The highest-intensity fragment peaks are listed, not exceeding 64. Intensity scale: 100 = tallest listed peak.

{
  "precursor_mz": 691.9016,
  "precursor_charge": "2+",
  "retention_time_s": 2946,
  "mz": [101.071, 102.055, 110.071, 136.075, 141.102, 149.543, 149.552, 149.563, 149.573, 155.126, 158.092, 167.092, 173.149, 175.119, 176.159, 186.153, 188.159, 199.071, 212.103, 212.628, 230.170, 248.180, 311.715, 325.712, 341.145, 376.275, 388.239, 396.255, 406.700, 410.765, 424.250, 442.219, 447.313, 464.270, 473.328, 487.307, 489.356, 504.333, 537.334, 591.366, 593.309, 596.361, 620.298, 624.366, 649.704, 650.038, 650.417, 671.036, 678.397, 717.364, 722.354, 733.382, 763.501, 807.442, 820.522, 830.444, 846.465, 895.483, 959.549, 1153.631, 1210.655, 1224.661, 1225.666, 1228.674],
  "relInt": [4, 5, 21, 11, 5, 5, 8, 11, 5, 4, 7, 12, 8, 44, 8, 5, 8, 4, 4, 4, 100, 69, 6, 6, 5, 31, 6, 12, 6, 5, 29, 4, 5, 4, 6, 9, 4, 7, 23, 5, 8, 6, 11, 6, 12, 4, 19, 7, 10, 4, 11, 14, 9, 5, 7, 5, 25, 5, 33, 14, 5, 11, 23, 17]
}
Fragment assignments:
y1 +R 175.119
y6 620.298
y7 +I 733.382
y8 +I 846.465
y9 +L 959.549
b1 +[TMT6plex]-H[Carbamidomethyl] 424.250
b2 +L 537.334
b3 +I 650.417
b4 +I 763.501
b5 +G 820.522
b5++ 410.765
y1-NH3 158.092
a1 396.255
immonium H 110.071
intact tag 230.170
Possible sequences:
1. [TMT6plex]-H[Carbamidomethyl]LIIGVSSDR | strong, 90%
Formula: C57[13C]4H104N17[15N]O18
Calculated mass: 1381.7881 Da
Mass error: +0.4 ppm
Intensity explained: 45%
Cleavages seen: 6 of 9
From protein: ATP synthase subunit gamma (ATP5C1, A0A0B8RW24)
Neutral mass: 1381.789 Da
Order taken from the database: V6-D9

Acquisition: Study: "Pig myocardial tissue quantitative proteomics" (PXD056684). Organism: Sus scrofa domesticus. Sample details: strain: Large White; material: myocardial tissue. Digestion: trypsin. Acquisition: HCD on Orbitrap Fusion.